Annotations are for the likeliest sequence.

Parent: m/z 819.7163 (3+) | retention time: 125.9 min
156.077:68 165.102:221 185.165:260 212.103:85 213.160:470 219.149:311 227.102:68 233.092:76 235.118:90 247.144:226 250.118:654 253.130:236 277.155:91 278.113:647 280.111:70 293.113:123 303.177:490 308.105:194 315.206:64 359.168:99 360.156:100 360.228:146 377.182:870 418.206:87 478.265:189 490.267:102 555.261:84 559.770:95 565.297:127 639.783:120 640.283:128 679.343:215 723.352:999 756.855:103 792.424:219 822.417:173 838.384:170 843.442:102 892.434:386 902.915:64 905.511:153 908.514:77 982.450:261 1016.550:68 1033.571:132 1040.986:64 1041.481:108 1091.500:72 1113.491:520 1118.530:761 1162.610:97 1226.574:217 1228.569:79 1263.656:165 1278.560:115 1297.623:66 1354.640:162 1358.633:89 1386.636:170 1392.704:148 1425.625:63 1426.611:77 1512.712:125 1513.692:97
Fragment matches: 303.177 [y2 +QR]; 418.206 [y3 +D]; 555.261 [y4 +H]; 723.352 [y6 +PA]; 822.417 [y7 +V]; 982.450 [y8 +C(+57.02)]; 1113.491 [y9 +M]; 1226.574 [y10 +I]; 1297.623 [y11 +A]; 1354.640 [y12 +G]; 1512.712 [y14 +GT]; 756.855 [y14(2+)]; 838.384 [y15(2+) +Y]; 902.915 [y16(2+) +E]; 1040.986 [y18(2+) +LY]; 278.113 [b2 +NY]; 377.182 [b3 +V]; 490.267 [b4 +L]; 359.168 [b3-H2O]; 360.156 [b3-NH3]; 250.118 [a2]; 185.165 [VL-CO internal]; 213.160 [VL internal]; 277.155 [LY internal]; 293.113 [YE internal]; 1041.481 [y18(2+)+i]
Putative peptide: NYVLYEYGTGAIMC(+57.02)VPAHDQR [firm, 99%]
PTMs: carbamidomethylation on C14; Intensity explained: 55%; Bond coverage: 16 of 20; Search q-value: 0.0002; Neutral mass: 2456.127 Da

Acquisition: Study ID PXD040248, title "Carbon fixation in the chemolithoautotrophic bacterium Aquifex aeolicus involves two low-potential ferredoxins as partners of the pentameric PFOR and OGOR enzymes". The sample analysed here came from Aquifex aeolicus. Experimental condition: strain: VF5; material: cells; medium: SME mineral medium with thiosulfate under H2/CO2; time: late exponential phase; extract: total protein extract (5% SDS), S-Trap digestion. The proteins underwent trypsin digestion. These are HCD spectra acquired on Q Exactive.